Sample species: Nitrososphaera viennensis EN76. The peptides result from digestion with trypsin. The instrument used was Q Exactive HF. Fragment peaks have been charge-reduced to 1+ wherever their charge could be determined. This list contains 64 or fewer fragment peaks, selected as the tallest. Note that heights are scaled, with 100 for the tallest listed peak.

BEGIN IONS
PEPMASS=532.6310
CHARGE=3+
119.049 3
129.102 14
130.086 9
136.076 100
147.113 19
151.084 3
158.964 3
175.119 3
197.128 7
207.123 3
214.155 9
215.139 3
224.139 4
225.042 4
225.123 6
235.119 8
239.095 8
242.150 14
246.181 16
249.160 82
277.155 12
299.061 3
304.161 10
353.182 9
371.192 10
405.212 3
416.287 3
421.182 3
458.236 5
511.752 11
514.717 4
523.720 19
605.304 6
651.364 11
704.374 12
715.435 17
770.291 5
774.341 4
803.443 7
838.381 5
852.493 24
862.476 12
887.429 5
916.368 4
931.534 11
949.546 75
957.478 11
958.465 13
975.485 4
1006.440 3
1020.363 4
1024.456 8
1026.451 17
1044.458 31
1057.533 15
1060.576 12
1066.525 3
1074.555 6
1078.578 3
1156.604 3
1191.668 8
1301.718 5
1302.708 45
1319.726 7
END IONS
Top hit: YIQLEPHGEIAVVK
Confidence in the match: high
Modifications: none
Calculated monoisotopic mass: 1594.8719 Da
Precursor error: -0.5 ppm
Explained intensity: 67%
Backbone bonds with an ion: 9 of 13
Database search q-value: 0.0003
Taxon: Nitrososphaera viennensis
Precursor neutral mass: 1594.871 Da
Stretches of unproven order: Y1-I2, G8-I10, A11-V12
What each peak is: y1-H2O (129.102) | y1-NH3 (130.086) | immonium Y (136.076) | y1 (147.113) | internal-PH-CO (207.123) | internal-IQ-CO (214.155) | internal-PH (235.119) | internal-IQ (242.150) | y2 (246.181) | a2 (249.160) | b2 (277.155) | internal-QLE-H2O (353.182) | internal-QLE (371.192) | b3 (405.212) | y4 (416.287) | internal-EPHG (421.182) | internal-PHGEIA (605.304) | y12-H2O^2 (651.364) | y7 (715.435) | y8 (852.493) | y9-H2O (931.534) | y9 (949.546) | y10-H2O (1060.576) | y10 (1078.578) | y11 (1191.668) | y12-H2O (1301.718) | y12-NH3 (1302.708) | y12 (1319.726)